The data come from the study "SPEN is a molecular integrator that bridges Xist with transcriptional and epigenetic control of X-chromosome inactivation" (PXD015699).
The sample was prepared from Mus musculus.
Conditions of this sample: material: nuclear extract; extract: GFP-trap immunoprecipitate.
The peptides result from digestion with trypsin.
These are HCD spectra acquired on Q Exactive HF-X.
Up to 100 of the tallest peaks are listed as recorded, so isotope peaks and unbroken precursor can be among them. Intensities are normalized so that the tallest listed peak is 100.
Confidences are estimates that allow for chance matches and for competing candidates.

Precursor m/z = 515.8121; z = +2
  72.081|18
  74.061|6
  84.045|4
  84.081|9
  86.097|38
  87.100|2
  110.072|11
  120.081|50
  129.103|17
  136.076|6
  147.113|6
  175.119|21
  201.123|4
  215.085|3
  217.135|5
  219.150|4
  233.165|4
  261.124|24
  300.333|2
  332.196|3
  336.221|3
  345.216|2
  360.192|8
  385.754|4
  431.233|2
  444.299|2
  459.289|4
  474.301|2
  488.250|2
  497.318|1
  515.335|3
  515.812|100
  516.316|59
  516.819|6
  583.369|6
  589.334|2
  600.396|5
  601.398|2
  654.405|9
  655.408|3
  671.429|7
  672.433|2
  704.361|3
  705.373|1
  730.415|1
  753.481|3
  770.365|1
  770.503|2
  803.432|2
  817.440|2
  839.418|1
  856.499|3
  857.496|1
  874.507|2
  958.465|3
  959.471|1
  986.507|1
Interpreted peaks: 175.119 [y1 +R] | 444.299 [y3 +IR] | 600.396 [y5 +GV] | 671.429 [y6 +A] | 336.221 [y6^2] | 770.503 [y7 +V] | 385.754 [y7^2] | 459.289 [y8^2 +F] | 261.124 [b2 +[Acetyl]-AF] | 360.192 [b3 +V] | 431.233 [b4 +A] | 488.250 [b5 +G] | 856.499 [b8 +VIR] | 583.369 [y5-17] | 654.405 [y6-17] | 753.481 [y7-17] | 332.196 [a3] | 515.812 [precursor^2] | 72.081 [V immonium] | 86.097 [L/I immonium] | 120.081 [F immonium] | 87.100 [L/I immonium iso1] | 516.316 [precursor^2 iso1] | 516.819 [precursor^2 iso2] | 601.398 [y5 iso1] | 655.408 [y6-17 iso1] | 672.433 [y6 iso1] | 857.496 [b8 iso1]
Top candidate: [Acetyl]-AFVAGVIRR
Probability correct: 99%
Next best: -
Mods: acetylation on the N-terminus
Chemical formula: C47H79N15O11
Monoisotopic mass: 1029.6083 Da
Explained intensity: 78%
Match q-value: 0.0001
Protein match: DNA mismatch repair protein Mlh1 (Mlh1, Q9JK91)
Species: Mus musculus
Order taken from the database: I7-R8